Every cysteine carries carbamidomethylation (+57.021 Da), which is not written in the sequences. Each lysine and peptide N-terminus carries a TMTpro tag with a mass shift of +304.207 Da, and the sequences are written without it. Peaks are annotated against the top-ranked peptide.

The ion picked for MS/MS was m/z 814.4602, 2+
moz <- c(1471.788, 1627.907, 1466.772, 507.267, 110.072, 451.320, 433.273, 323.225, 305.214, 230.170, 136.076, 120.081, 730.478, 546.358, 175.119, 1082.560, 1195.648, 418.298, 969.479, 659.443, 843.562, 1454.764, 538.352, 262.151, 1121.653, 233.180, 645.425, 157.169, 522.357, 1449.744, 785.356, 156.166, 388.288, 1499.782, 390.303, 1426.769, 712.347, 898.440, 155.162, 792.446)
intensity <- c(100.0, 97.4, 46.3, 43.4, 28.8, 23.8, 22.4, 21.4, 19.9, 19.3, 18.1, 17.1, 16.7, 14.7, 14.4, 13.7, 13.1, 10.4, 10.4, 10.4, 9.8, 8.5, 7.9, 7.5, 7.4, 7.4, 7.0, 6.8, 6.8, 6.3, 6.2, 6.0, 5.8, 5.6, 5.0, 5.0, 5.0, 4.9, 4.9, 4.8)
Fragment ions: 120.081 = imm(F), 136.076 = imm(Y), 175.119 = y1, 305.214 = intact tag, 433.273 = b1, 507.267 = y4, 546.358 = b2, 659.443 = b3, 730.478 = b4, 785.356 = y6, 843.562 = b5, 898.440 = y7, 969.479 = y8, 1082.560 = y9, 1121.653 = b7, 1195.648 = y10, 1627.907 = precursor
Shortlist:
1. QILAIYDQFGR | 99%
PTMs: only the fixed ones
Elemental formula: C69[13C]7H119N17[15N]2O20
Calculated mass: 1626.9054 Da
Explained intensity: 49%
Cleavages seen: 7 of 10
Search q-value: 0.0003
Taxon: Python bivittatus
Precursor neutral mass: 1626.906 Da

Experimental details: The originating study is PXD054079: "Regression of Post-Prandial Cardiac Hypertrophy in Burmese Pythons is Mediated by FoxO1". Material from Python bivittatus was analysed. Experimental condition: material: heart ventricle tissue; mixed: pooled feeding timepoints (TMT multiplex). The sample was digested using trypsin. Instrument = Q Exactive HF-X. Peaks come from MaxQuant's processed lists, in which most multiply charged fragments are given as 1+.